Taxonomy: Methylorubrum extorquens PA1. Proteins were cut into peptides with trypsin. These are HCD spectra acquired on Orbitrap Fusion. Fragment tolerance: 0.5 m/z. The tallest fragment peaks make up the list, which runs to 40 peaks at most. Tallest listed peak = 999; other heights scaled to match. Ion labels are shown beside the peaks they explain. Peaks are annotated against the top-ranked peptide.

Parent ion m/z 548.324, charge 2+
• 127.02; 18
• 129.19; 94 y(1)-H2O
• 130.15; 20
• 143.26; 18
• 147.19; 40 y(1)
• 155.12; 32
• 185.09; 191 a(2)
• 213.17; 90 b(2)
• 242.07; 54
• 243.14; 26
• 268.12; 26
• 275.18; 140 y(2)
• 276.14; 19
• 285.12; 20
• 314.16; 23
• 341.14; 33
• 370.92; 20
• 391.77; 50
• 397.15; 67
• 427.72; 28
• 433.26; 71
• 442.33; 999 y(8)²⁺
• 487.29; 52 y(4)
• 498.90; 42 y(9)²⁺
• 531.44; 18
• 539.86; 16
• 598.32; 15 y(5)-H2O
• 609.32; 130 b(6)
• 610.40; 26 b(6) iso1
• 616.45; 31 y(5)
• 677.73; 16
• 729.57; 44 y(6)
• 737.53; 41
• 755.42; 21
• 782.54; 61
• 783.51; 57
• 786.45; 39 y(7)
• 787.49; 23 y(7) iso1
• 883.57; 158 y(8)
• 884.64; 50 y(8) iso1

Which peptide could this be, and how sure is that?
VLPGIEPDKK (prob. 99%)

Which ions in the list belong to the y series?
y1, y2, y4, y5, y6, y7, y8 and y9.

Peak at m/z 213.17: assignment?
The peak at m/z 213.17 comes from b(2), that is, the first 2 residues (VL), charge 1+.

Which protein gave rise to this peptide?
Dihydrolipoyl dehydrogenase (lpdA, A0A1S1PD85), residues 163 to 172; number of other genes with the same peptide: 1.